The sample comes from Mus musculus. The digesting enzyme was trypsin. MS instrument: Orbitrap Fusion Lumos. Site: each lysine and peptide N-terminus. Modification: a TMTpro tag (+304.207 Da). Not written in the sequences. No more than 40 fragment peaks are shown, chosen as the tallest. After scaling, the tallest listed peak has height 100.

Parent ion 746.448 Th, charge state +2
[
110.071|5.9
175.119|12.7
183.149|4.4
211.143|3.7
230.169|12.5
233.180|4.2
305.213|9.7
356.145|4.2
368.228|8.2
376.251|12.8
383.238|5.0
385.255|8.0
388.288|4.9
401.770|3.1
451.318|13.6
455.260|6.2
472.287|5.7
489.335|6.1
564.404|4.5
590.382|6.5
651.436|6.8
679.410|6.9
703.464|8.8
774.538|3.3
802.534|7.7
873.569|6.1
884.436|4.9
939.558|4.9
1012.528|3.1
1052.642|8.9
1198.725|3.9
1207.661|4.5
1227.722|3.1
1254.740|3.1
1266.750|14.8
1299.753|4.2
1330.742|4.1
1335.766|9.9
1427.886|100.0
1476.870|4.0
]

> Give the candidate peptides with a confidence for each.
ALTLVAM(ox)SPLR (confidence 99%)

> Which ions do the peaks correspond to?
  376.251 b1
  175.119 y1
  305.213 cleaved tag
  1052.642 y10-CH4SO
  703.464 b4
  368.228 y3-NH3
  385.255 y3
  802.534 b5
  590.382 b3
  455.260 y4-NH3
  873.569 b6
  489.335 b2
  472.287 y4
  939.558 y9-CH4SO
  1299.753 b10-H2O
  774.538 a5

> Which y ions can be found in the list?
y1, y3 and y4.

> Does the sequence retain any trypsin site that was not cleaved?
There are none.